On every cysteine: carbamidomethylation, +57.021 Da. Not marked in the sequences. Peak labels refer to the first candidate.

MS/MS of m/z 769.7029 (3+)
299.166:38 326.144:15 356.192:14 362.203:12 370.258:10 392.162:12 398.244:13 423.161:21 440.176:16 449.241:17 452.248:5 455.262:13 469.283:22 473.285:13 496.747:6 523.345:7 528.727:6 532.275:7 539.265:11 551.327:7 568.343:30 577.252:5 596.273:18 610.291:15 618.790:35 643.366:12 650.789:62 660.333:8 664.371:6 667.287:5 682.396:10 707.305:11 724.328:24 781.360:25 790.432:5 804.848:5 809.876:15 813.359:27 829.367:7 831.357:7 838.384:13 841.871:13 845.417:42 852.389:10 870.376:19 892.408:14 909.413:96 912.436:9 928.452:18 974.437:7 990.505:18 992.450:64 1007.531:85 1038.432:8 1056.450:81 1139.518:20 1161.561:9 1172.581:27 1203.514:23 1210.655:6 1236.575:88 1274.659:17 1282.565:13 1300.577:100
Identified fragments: 362.203 [y3+ +SQK], 449.241 [y4+ +S], 596.273 [y5+ +M[Oxidation]], 724.328 [y6+ +Q], 852.389 [y7+ +Q], 909.413 [y8+ +G], 1056.450 [y9+ +M[Oxidation]], 528.727 [y9++], 1203.514 [y10+ +F], 1300.577 [y11+ +P], 650.789 [y11++], 813.359 [y15++], 841.871 [y16++ +G], 870.376 [y17++ +G], 299.166 [b3+ +IGQ], 398.244 [b4+ +V], 469.283 [b5+ +A], 568.343 [b6+ +V], 682.396 [b8+ +GG], 1007.531 [b12+], 532.275 [y5-CH4SO+], 660.333 [y6-CH4SO+], 707.305 [y6-NH3+], 845.417 [y8-CH4SO+], 992.450 [y9-CH4SO+], 1038.432 [y9-H2O+], 1139.518 [y10-CH4SO+], 1236.575 [y11-CH4SO+], 1282.565 [y11-H2O+], 618.790 [y11-CH4SO++], 781.360 [y15-CH4SO++], 804.848 [y15-NH3++], 809.876 [y16-CH4SO++], 838.384 [y17-CH4SO++], 452.248 [b5-NH3+], 551.327 [b6-NH3+], 664.371 [b8-H2O+], 990.505 [b12-NH3+], 356.192 [int GQVA], 392.162 [int PFM[Oxidation]]
Likeliest peptide: IGQVAVGGPGGNPFM[Oxidation]GQQM[Oxidation]SSQK
Probability: 99%
Mods: oxidation on M15 and oxidation on M19 | Elemental formula: C96H155N29O33S2 | Error: +3.7 ppm | Explained intensity: 80% | Backbone bonds with an ion: 15 of 22 | Neutral mass: 2306.087 Da | Order not shown by the fragments: I1-Q3, P9-N12, S21-K23

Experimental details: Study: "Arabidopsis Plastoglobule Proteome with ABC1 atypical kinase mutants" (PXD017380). This one is from Arabidopsis thaliana. Sample details: strain: Col-0; time: 2.5 weeks growth; medium: soil, 16 hour photoperiod. Protein digestion was performed with trypsin. The spectra were recorded on Q Exactive.